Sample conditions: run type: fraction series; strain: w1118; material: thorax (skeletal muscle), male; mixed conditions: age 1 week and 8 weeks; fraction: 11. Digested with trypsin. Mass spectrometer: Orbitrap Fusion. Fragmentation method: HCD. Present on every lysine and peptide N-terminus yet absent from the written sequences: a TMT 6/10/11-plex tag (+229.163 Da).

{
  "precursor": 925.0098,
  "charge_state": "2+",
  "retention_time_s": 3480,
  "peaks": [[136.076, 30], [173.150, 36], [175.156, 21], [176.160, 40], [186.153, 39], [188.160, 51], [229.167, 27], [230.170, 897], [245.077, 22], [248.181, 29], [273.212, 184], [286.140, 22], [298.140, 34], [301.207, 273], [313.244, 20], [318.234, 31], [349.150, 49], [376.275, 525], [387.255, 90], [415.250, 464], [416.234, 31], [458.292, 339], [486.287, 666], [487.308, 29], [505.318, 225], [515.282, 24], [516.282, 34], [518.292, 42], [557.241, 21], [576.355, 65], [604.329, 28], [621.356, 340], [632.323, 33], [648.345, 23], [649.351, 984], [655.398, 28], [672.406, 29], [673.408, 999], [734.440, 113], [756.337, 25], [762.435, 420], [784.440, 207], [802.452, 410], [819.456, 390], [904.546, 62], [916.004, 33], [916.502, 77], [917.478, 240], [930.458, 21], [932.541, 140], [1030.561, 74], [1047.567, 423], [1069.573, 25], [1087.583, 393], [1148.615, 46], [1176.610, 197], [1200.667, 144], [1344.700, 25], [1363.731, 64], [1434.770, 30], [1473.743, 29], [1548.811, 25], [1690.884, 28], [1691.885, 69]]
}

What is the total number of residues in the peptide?
13 amino acid residues.

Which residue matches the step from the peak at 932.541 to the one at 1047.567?
The residue mass of aspartate (D) is 115.027, which matches the gap of 115.026.

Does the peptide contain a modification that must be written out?
No, none to report.

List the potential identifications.
1. ANAYIGIDEPAEK 0.99

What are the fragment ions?
136.076 imm(Y)
230.170 whole tag
245.077 internal DE
273.212 a1
286.140 internal GID
298.140 internal EPA
301.207 b1
349.150 internal NAY
376.275 y1
387.255 a2
415.250 b2
458.292 a3
486.287 b3
487.308 y2-H2O
505.318 y2
576.355 y3
621.356 a4
632.323 b4-NH3
649.351 b4
655.398 y4-H2O
673.408 y4
734.440 a5
762.435 b5
784.440 y5-H2O
802.452 y5
819.456 b6
904.546 a7
916.004 prec-H2O²⁺
916.502 prec-NH3²⁺
917.478 y6
932.541 b7
1030.561 y7
1047.567 b8
1069.573 y8-H2O
1087.583 y8
1148.615 a9
1176.610 b9
1200.667 y9
1344.700 b11
1363.731 y10
1434.770 y11
1473.743 b12
1548.811 y12

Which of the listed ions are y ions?
y1, y2, y3, y4, y5, y6, y7, y8, y9, y10, y11 and y12.

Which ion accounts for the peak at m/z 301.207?
The peak at m/z 301.207 belongs to b1, i.e. the first residue (A), charge 1+.

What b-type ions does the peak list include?
b1, b2, b3, b4, b5, b6, b7, b8, b9, b11 and b12.

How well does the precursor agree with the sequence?
Taking 925.0090 as the calculated m/z, the error equals +0.9 ppm.